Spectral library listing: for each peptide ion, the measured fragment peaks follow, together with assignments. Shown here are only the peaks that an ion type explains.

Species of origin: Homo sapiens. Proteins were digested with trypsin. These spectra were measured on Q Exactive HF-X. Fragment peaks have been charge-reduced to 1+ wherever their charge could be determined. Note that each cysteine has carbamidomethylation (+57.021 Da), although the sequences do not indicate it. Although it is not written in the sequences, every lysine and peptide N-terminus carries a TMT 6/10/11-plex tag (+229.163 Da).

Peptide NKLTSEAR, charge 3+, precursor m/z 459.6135
102.055	6	E immonium
112.087	12	R-NH3 immonium
158.092	18	y1-NH3
175.119	100	y1
230.170	44	intact tag
246.156	25	y2
344.213	3	b1
701.470	5	b2
814.555	5	b3
915.601	5	b4
1002.633	8	b5
1033.614	3	y7
1103.679	17	a6
1131.677	23	b6
Match probability: 0.99